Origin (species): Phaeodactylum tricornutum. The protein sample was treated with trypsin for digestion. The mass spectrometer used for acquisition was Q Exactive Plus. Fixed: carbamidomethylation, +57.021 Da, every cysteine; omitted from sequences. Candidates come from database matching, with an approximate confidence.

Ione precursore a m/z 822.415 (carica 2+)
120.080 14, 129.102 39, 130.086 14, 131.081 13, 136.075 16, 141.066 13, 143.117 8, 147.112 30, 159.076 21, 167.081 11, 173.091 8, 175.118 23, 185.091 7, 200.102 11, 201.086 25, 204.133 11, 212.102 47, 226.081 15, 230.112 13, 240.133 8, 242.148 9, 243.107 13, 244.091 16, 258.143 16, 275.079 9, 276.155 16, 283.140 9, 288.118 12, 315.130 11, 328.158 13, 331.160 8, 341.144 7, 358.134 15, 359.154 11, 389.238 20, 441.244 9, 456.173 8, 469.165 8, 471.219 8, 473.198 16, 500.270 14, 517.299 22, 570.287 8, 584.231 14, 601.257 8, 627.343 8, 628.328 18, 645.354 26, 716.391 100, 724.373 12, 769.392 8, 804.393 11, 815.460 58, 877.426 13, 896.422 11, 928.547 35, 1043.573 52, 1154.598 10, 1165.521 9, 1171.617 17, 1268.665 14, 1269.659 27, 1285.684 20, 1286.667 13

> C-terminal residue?
Lysine (K)

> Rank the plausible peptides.
1) ASAENQDLVAQQLEK	0.99

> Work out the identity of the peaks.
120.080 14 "?", 129.102 39 "y1-H2O", 130.086 14 "y1-NH3", 131.081 13 "a2", 136.075 16 "?", 141.066 13 "b2-H2O", 143.117 8 "?", 147.112 30 "y1", 159.076 21 "b2", 167.081 11 "?", 173.091 8 "AE-CO internal", 175.118 23 "?", 185.091 7 "?", 200.102 11 "AQ internal", 201.086 25 "AE internal", 204.133 11 "?", 212.102 47 "b3-H2O", 226.081 15 "EN-H2O internal", 230.112 13 "b3", 240.133 8 "?", 242.148 9 "QL internal", 243.107 13 "NQ internal", 244.091 16 "EN internal", 258.143 16 "y2-H2O", 275.079 9 "?", 276.155 16 "y2", 283.140 9 "?", 288.118 12 "SAE internal", 315.130 11 "AEN internal", 328.158 13 "AQQ internal", 331.160 8 "a4", 341.144 7 "b4-H2O", 358.134 15 "NQD internal", 359.154 11 "b4", 389.238 20 "y3", 441.244 9 "AQQL internal", 456.173 8 "b5-NH3", 469.165 8 "?", 471.219 8 "NQDL internal", 473.198 16 "b5", 500.270 14 "y4-NH3", 517.299 22 "y4", 570.287 8 "?", 584.231 14 "b6-NH3", 601.257 8 "b6", 627.343 8 "y5-H2O", 628.328 18 "y5-NH3", 645.354 26 "y5", 716.391 100 "y6", 724.373 12 "?", 769.392 8 "?", 804.393 11 "?", 815.460 58 "y7", 877.426 13 "?", 896.422 11 "?", 928.547 35 "y8", 1043.573 52 "y9", 1154.598 10 "y10-NH3", 1165.521 9 "?", 1171.617 17 "y10", 1268.665 14 "?", 1269.659 27 "?", 1285.684 20 "y11", 1286.667 13 "?"

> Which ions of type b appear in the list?
b2, b3, b4, b5 and b6.

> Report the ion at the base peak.
Ion: y6. m/z: 716.391. Corresponds to the last 6 residues (AQQLEK), charge 1+.

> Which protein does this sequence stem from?
Uncharacterized protein (PHATRDRAFT_44343, B7FTS5), residues 16 to 30.